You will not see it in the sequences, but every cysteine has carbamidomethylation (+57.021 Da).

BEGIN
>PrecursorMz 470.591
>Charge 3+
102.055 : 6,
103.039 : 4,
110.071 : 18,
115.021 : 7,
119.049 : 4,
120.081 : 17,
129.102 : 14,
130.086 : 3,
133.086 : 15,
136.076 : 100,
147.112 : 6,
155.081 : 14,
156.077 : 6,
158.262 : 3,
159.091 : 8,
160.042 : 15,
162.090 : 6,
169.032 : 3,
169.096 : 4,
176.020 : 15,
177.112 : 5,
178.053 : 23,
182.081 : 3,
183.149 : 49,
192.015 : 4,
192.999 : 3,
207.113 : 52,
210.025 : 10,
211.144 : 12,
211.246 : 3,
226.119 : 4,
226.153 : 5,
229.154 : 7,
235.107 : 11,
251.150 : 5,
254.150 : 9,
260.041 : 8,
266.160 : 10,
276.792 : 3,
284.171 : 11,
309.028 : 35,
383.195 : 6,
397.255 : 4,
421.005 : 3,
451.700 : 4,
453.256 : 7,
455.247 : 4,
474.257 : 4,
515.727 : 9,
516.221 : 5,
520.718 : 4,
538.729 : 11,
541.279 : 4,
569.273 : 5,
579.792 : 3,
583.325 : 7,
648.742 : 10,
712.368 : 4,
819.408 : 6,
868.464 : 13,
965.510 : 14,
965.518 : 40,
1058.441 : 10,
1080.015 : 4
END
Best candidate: YAPLPGVEWIHK, probability 0.99
Share of listed intensity explained: 44%; Cleavages seen: 7 of 11; Precursor neutral mass: 1408.751 Da; Residues the ladder does not order: Y1-A2, P3-L4, G6-V7, E8-W9
Peak assignments: 147.112 y1; 284.171 y2; 397.255 y3; 712.368 y5; 868.464 y7; 965.518 y8; 235.107 b2; 129.102 y1-H2O; 130.086 y1-NH3; 266.160 y2-H2O; 474.257 y8-H2O²⁺; 207.113 a2; 254.150 int PGV; 569.273 int PGVEW; 102.055 E immonium; 110.071 H immonium; 136.076 Y immonium; 159.091 W immonium

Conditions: Taxonomy: Mus musculus. Conditions of this sample: strain: C57BL/6J; material: testis; time: 8 weeks of age; extract: calmodulin immunoprecipitation eluate. The peptides result from digestion with trypsin. Spectrometer: Q Exactive HF. These are deconvoluted peaks, so an ion of higher charge, the precursor included, can appear at its 1+ m/z.